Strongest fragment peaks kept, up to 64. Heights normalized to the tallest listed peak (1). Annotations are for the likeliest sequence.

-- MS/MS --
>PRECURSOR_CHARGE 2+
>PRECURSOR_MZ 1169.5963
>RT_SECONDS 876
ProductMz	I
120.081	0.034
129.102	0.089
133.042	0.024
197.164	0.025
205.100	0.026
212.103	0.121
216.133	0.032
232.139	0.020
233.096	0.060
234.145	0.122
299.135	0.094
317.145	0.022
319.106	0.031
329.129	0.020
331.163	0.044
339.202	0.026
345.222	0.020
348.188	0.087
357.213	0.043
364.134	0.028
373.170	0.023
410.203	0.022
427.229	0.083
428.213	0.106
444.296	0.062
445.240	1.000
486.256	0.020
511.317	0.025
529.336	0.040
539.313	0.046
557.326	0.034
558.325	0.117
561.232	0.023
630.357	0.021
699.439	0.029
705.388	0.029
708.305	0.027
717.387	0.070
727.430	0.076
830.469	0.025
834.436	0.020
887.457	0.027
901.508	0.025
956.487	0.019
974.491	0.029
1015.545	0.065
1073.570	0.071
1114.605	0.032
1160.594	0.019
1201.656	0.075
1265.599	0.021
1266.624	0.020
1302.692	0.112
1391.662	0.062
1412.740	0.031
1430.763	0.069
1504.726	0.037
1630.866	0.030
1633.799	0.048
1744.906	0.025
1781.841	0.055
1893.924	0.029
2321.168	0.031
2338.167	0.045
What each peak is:
234.145,y2
348.188,y3
445.240,y4
558.325,y5
705.388,y6
834.436,y7
1265.599,y11
1781.841,y16
357.213,b3
557.326,b5
727.430,b7
887.457,b8
974.491,b9
1073.570,b10
1160.594,b11
1391.662,b13
1504.726,b14
1633.799,b15
1893.924,b17
129.102,y1-H2O
216.133,y2-H2O
331.163,y3-NH3
427.229,y4-H2O
428.213,y4-NH3
339.202,b3-H2O
539.313,b5-H2O
956.487,b9-H2O
529.336,a5
699.439,a7
2338.167,p
212.103,int(PN)
299.135,int(PNS)
319.106,int(SC[Carbamidomethyl]A)
373.170,int(DSLG)
120.081,F immonium
133.042,C(cam) immonium
Peptide matches:
* KLDSLGLC[Carbamidomethyl]SVSC[Carbamidomethyl]ALEFIPNSK | firm
Modifications: carbamidomethylation on C8 and carbamidomethylation on C12
Chemical formula: C101H168N26O33S2
Theoretical neutral mass: 2337.1709 Da
Explained intensity: 73%
Bonds covered: 14 of 20
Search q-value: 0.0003
Measured neutral mass: 2337.178 Da

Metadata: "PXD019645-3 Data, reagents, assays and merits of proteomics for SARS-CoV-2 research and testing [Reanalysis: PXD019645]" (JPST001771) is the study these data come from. Sample conditions: material: cells. The enzyme used for digestion was trypsin. Run on Orbitrap Fusion Lumos.